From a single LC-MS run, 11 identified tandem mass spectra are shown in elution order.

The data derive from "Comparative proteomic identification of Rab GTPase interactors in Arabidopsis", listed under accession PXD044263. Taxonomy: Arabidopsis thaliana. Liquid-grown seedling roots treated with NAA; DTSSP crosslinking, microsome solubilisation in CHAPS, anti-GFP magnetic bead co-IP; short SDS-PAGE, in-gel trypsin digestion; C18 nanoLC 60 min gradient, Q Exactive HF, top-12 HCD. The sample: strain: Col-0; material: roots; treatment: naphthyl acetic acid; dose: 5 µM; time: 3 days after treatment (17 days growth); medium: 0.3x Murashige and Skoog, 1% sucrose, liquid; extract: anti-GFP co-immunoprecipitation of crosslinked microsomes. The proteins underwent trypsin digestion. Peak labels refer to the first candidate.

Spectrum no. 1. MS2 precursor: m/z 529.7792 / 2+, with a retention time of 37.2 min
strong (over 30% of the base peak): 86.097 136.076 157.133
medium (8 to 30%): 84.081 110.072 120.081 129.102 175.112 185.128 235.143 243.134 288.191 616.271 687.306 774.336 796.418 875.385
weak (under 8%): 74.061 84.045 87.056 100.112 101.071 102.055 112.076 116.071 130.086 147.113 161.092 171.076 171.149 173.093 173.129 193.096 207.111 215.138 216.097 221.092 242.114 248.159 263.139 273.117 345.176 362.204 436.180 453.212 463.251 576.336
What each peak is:
147.113,y1+ +K
248.159,y2+ +T
362.204,y3+ +N
463.251,y4+ +T
576.336,y5+ +L
796.418,y7+ +GY
263.139,b2+ +VY
129.102,y1-H2O+
130.086,y1-NH3+
345.176,y3-NH3+
235.143,a2+
193.096,internal-YG-CO
215.138,internal-LT
216.097,internal-TN
221.092,internal-YG
74.061,imm. T
84.081,imm. K-NH3
86.097,imm. L/I
87.056,imm. N
136.076,imm. Y
Proposed peptides:
* VYGYLTNTK, 99%
Modifications: none
Monoisotopic mass: 1057.5444 Da

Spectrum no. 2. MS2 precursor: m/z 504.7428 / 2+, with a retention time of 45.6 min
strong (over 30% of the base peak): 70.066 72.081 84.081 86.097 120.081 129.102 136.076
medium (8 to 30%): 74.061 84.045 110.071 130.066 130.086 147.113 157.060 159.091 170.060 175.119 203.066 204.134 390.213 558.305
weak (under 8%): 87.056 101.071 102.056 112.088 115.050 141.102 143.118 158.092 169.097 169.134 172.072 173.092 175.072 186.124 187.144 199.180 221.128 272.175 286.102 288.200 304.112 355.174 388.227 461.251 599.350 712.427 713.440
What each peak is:
147.113,y1+ +K
204.134,y2+ +G
390.213,y3+ +W
461.251,y4+ +A
558.305,y5+ +P
203.066,b2+ +SD
304.112,b3+ +T
129.102,y1-H2O+
130.086,y1-NH3+
186.124,y2-H2O+
286.102,b3-H2O+
175.072,a2+
355.174,internal-PAW
70.066,imm. P
74.061,imm. T
84.081,imm. K-NH3
120.081,imm. F
159.091,imm. W
Proposed peptides:
* SDTFPAWGK, 99%
Modifications: none
Monoisotopic mass: 1007.4712 Da

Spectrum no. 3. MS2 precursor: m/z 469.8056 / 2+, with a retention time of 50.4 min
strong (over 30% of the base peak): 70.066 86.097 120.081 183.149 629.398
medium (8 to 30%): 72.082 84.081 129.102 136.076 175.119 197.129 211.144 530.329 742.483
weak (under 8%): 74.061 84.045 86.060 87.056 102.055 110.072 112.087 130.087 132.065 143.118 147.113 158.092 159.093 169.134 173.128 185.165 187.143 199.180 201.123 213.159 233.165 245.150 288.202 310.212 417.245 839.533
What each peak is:
175.119,y1+ +R
417.245,y3+ +IE
530.329,y4+ +I
629.398,y5+ +V
742.483,y6+ +I
839.533,y7+ +P
197.129,b2+ +VP
310.212,b3+ +I
158.092,y1-NH3+
169.134,a2+
183.149,internal-PI-CO
185.165,internal-IV-CO
211.144,internal-PI
213.159,internal-IV
70.066,imm. P
72.082,imm. V
84.045,imm. E-H2O
86.097,imm. L/I
102.055,imm. E
112.087,imm. R-NH3
Proposed peptides:
* VPIVIIER, 99%
Modifications: none
Monoisotopic mass: 937.5961 Da

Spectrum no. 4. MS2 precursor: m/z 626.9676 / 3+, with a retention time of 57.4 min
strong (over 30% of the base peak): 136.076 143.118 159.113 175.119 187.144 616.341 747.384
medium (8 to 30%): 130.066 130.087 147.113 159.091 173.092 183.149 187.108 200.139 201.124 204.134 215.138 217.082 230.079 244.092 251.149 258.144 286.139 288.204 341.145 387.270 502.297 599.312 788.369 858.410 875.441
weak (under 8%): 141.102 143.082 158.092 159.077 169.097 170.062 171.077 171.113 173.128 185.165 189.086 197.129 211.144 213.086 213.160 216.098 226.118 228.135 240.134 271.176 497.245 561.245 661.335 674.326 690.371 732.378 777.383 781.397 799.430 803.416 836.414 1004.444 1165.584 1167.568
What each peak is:
175.119,y1+ +R
288.204,y2+ +I
387.270,y3+ +V
502.297,y4+ +D
616.341,y5+ +N
747.384,y6+ +M
875.441,y7+ +Q
858.410,y14++
561.245,b4+
674.326,b5+ +L
788.369,b6+ +N
1004.444,b8+ +TD
158.092,y1-NH3+
271.176,y2-NH3+
599.312,y5-NH3+
185.165,internal-VI-CO
189.086,internal-TD-CO
200.139,internal-LN-CO
213.160,internal-VI
216.098,internal-NT
217.082,internal-TD
228.135,internal-LN
244.092,internal-DQ
251.149,internal-LH
136.076,imm. Y
Proposed peptides:
* YM(+15.99)LHLNTDQMNDVIR, 99%
Modifications: oxidation on M2
Monoisotopic mass: 1877.8764 Da

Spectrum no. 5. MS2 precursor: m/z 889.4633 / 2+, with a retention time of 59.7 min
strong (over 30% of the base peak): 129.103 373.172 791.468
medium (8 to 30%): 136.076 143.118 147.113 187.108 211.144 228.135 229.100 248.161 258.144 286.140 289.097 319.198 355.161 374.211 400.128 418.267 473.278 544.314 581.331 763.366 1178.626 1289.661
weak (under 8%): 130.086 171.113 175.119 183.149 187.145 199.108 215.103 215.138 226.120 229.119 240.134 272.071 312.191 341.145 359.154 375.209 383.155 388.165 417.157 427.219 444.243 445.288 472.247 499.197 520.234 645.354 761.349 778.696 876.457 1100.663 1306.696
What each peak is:
147.113,y1+ +K
248.161,y2+ +T
319.198,y3+ +A
418.267,y4+ +V
581.331,y5+ +Y
791.468,y7+ +PL
1178.626,y10+ +C(+57.02)QV
1306.696,y11+ +Q
258.144,b3+ +SGI
373.172,b4+ +D
129.103,y1-H2O+
130.086,y1-NH3+
1289.661,y11-NH3+
240.134,b3-H2O+
355.161,b4-H2O+
143.118,internal-GI-CO
171.113,internal-GI
183.149,internal-PL-CO
187.108,internal-DV-CO
211.144,internal-PL
215.103,internal-DV
228.135,internal-VQ
229.119,internal-ID
286.140,internal-GID
289.097,internal-QC(+57.02)
374.211,internal-PLY
388.165,internal-VQC(+57.02)
417.157,internal-QC(+57.02)Q
473.278,internal-VPLY
544.314,internal-PLYVA
136.076,imm. Y
Proposed peptides:
* SGIDVQC(+57.02)QVPLYVATK, 99%
Modifications: carbamidomethylation on C7
Monoisotopic mass: 1776.9080 Da

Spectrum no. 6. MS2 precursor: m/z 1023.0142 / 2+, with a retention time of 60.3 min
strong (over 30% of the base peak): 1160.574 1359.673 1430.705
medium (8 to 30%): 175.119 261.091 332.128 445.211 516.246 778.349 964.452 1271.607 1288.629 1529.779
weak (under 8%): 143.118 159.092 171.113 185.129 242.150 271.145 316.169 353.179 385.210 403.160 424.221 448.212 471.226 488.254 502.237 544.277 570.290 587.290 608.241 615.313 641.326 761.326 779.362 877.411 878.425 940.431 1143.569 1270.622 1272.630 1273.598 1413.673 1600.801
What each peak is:
175.119,y1+ +R
448.212,y4+ +GSE
608.241,y5+ +C(+57.02)
778.349,y7+ +GI
877.411,y8+ +V
964.452,y9+ +S
1160.574,y11+ +PV
1288.629,y12+ +Q
1359.673,y13+ +A
1430.705,y14+ +A
1529.779,y15+ +V
1600.801,y16+ +A
185.129,b2+ +AL
316.169,b3+ +M
445.211,b4+ +E
516.246,b5+ +A
615.313,b6+ +V
761.326,y7-NH3+
1270.622,y12-H2O+
1271.607,y12-NH3+
1413.673,y14-NH3+
488.254,a5+
143.118,internal-AV-CO
171.113,internal-AV
242.150,internal-AVA
261.091,internal-ME
332.128,internal-MEA
Proposed peptides:
* ALMEAVAAQPVSVGIC(+57.02)GSER, 99%
Modifications: carbamidomethylation on C16
Monoisotopic mass: 2044.0081 Da

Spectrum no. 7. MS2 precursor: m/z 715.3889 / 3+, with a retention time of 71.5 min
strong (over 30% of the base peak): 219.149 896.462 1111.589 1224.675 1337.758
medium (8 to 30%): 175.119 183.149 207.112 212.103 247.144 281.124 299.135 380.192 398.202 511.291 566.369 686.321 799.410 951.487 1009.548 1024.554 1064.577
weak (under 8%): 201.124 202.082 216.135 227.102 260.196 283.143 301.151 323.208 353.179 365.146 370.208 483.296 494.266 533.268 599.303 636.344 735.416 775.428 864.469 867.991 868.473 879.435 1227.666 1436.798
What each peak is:
175.119,y1+ +R
686.321,y5+
799.410,y6+ +I
896.462,y7+ +P
1024.554,y8+ +K
1111.589,y9+ +S
1224.675,y10+ +I
1337.758,y11+ +L
247.144,b2+ +VF
879.435,y7-NH3+
219.149,a2+
201.124,internal-IS
212.103,internal-PN
216.135,internal-SK
281.124,internal-PNS-H2O
299.135,internal-PNS
301.151,internal-NSV
398.202,internal-PNSV
511.291,internal-PNSVL
Proposed peptides:
* VFYPNSVLISKPISNFYR, 99%
Modifications: none
Monoisotopic mass: 2143.1466 Da
Likely interfering peptide: NSYLSEVFSIGGR (2+, m/z 714.86): b2+ 202.082, b3+ 365.146, y6+ 636.344, y7+ 735.416, y9+ 951.487, y10+ 1064.577

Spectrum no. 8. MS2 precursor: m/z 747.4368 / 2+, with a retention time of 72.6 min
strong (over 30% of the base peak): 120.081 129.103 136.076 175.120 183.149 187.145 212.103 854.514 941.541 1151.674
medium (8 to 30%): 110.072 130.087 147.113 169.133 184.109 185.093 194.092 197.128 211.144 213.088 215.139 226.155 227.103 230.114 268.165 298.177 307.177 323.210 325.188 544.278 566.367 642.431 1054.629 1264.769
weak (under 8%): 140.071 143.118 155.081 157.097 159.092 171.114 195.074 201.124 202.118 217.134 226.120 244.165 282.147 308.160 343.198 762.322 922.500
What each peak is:
175.120,y1+ +R
642.431,y5+
854.514,y7+ +PD
941.541,y8+ +S
1054.629,y9+ +L
1151.674,y10+ +P
1264.769,y11+ +L
230.114,b2+ +QT
343.198,b3+ +L
212.103,b2-H2O+
213.088,b2-NH3+
325.188,b3-H2O+
202.118,a2+
298.177,internal-PLS
Proposed peptides:
* QTLPLSPDQLLLR, 99%
Modifications: none
Monoisotopic mass: 1492.8613 Da

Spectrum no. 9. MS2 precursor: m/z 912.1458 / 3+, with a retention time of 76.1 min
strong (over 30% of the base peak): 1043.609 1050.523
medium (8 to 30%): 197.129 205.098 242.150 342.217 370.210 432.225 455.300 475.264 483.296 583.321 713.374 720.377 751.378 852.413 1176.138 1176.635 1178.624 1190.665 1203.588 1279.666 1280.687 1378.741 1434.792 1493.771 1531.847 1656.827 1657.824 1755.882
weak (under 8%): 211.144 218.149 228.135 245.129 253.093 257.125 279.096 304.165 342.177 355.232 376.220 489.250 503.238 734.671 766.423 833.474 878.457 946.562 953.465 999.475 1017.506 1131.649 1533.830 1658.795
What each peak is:
218.149,y2+ +AK
583.321,y5+ +HDI
720.377,y6+ +H
833.474,y7+ +I
946.562,y8+ +I
1043.609,y9+ +P
1190.665,y10+ +F
1434.792,y12+ +PF
1531.847,y13+ +P
766.423,y13++
205.098,b2+ +FG
304.165,b3+ +V
432.225,b4+ +Q
1017.506,b9+
1203.588,b10+ +W
999.475,b9-H2O+
489.250,internal-PPFF
503.238,internal-IHHD
713.374,internal-PIIHHD
Proposed peptides:
* FGVQIDDKNWPPFFPIIHHDIAK, 99%
Modifications: none
Monoisotopic mass: 2733.4067 Da

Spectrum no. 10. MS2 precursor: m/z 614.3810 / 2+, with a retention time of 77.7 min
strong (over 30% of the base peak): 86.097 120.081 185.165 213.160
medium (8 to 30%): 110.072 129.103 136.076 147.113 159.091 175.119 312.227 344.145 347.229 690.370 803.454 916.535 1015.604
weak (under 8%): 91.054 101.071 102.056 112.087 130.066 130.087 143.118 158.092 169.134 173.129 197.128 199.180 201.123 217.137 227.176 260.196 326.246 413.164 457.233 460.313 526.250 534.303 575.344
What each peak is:
147.113,y1+ +K
260.196,y2+ +L
347.229,y3+ +S
460.313,y4+ +L
575.344,y5+ +D
690.370,y6+ +D
803.454,y7+ +L
916.535,y8+ +L
1015.604,y9+ +V
213.160,b2+ +VL
312.227,b3+ +V
129.103,y1-H2O+
130.087,y1-NH3+
185.165,a2+
173.129,internal-LS-CO
199.180,internal-LL-CO
201.123,internal-LS
227.176,internal-LL
326.246,internal-LVL
344.145,internal-LDD
457.233,internal-LLDD
86.097,imm. L/I
Proposed peptides:
* VLVLLDDLSLK, 99%
Modifications: none
Monoisotopic mass: 1226.7486 Da

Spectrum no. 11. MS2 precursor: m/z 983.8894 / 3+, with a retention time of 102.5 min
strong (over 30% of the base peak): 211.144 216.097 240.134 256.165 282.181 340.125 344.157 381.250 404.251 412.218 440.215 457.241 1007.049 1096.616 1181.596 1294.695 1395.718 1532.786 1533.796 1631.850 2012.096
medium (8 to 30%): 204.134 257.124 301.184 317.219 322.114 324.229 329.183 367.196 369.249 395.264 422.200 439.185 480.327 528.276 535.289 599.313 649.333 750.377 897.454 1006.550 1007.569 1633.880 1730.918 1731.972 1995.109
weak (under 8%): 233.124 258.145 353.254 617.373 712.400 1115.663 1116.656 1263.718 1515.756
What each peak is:
204.134,y2+ +GK
317.219,y3+ +L
404.251,y4+ +S
535.289,y5+ +M
649.333,y6+ +N
750.377,y7+ +T
897.454,y8+ +F
1181.596,y11+ +GNL
1294.695,y12+ +L
1395.718,y13+ +T
1532.786,y14+ +H
1631.850,y15+ +V
1730.918,y16+ +V
2012.096,y19+ +PLA
1006.550,y19++
258.145,b3+ +ISG
329.183,b4+ +A
457.241,b5+ +Q
712.400,b8+ +LAA
1515.756,y14-NH3+
240.134,b3-H2O+
440.215,b5-NH3+
301.184,a4+
211.144,internal-LP
216.097,internal-TN
256.165,internal-LAA
257.124,internal-GAQ
282.181,internal-PLA
324.229,internal-ILP
344.157,internal-SGAQ
369.249,internal-LAAI
381.250,internal-PLAV
395.264,internal-AILP
617.373,internal-PLAVVH
1007.049,y19++ iso1
1533.796,y14+ iso1
Proposed peptides:
* ISGAQLAAILPLAVVHTLGNLFTNMSLGK, 99%
Modifications: none
Monoisotopic mass: 2948.6521 Da